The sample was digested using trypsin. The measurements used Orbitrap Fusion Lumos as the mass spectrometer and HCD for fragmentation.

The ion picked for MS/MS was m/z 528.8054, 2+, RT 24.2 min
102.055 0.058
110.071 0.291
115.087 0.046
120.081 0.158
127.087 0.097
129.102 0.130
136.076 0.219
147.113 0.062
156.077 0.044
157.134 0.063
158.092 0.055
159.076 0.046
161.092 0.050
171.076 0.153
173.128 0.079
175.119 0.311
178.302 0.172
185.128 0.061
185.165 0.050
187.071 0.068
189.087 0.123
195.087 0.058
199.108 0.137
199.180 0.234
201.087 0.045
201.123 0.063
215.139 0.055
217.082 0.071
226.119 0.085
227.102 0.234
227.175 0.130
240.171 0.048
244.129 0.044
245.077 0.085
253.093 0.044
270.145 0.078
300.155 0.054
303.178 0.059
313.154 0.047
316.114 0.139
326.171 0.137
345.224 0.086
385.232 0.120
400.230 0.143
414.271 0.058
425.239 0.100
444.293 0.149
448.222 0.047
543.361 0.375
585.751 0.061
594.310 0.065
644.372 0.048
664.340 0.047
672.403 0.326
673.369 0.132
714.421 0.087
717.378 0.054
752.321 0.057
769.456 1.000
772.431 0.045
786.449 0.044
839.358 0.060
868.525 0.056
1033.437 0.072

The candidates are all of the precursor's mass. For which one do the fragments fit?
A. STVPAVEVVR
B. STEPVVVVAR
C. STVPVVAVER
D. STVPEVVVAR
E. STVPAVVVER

D (STVPEVVVAR). Looking at matched b and y ions, we get 6 for A, 6 for B, 6 for C, 9 for D and 6 for E.

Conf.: 99%
Interpreted peaks:
102.055 → imm. E
158.092 → y1-NH3
161.092 → a2
171.076 → b2-H2O
175.119 → y1
189.087 → b2
270.145 → b3-H2O
326.171 → int. VPE
345.224 → y3
385.232 → y7++
425.239 → int. VPEV
444.293 → y4
543.361 → y5
672.403 → y6
769.456 → y7
868.525 → y8